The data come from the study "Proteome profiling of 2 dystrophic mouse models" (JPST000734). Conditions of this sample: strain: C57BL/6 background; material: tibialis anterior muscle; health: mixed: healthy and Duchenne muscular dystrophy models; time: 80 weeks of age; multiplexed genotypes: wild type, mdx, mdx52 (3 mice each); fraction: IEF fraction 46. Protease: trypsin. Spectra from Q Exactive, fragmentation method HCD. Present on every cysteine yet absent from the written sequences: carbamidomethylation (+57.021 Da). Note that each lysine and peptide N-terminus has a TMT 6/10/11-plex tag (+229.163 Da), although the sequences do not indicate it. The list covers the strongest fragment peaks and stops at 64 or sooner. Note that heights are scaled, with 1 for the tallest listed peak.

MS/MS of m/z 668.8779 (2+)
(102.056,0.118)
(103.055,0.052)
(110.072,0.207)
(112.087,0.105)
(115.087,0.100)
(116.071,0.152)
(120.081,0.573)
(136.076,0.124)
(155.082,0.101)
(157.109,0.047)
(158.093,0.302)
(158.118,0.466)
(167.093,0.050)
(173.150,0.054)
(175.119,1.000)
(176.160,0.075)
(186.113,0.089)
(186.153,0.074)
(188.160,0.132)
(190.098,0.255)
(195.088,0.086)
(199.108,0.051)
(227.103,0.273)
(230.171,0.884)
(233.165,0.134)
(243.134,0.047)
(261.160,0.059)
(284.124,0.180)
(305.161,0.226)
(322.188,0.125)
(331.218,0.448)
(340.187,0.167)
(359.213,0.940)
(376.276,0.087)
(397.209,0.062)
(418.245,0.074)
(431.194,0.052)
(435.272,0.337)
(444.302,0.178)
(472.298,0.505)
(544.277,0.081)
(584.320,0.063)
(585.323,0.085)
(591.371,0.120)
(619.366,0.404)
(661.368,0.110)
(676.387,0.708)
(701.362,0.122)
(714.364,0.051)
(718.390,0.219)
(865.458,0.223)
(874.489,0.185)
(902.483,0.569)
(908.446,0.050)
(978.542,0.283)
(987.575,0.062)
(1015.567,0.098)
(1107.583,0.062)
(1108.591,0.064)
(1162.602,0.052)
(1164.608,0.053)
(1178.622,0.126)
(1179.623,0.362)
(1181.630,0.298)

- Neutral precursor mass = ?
  1335.741 Da, the result of (m/z minus 1.00728) times 2.

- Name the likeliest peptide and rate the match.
  * ELFGPELFR [0.99]

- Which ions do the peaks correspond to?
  [(175.12, "y1 +R"), (322.19, "y2 +F"), (435.27, "y3 +L"), (661.37, "y5 +PE"), (718.39, "y6 +G"), (865.46, "y7 +F"), (978.54, "y8 +L"), (359.21, "b1 +E"), (472.30, "b2 +L"), (619.37, "b3 +F"), (676.39, "b4 +G"), (902.48, "b6 +PE"), (1015.57, "b7 +L"), (157.11, "y1-H2O"), (158.09, "y1-NH3"), (305.16, "y2-NH3"), (418.25, "y3-NH3"), (701.36, "y6-NH3"), (331.22, "a1"), (444.30, "a2"), (591.37, "a3"), (874.49, "a6"), (987.58, "a7"), (155.08, "GP internal"), (199.11, "PE-CO internal"), (227.10, "PE internal"), (233.17, "LF-CO internal"), (243.13, "EL internal"), (261.16, "LF internal"), (284.12, "GPE internal"), (340.19, "PEL internal"), (397.21, "GPEL internal"), (431.19, "FGPE internal"), (102.06, "Imm-E"), (112.09, "Imm-R-NH3"), (120.08, "Imm-F"), (230.17, "whole tag")]

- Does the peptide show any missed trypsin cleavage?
  Zero missed sites.

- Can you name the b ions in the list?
  b1, b2, b3, b4, b6 and b7.

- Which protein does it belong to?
  Replication factor C subunit 4 (Rfc4, Q99J62), residues 94 to 102.

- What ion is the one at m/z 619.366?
  The peak at m/z 619.366 is assigned to b3, which represents the first 3 residues (ELF), charge 1+.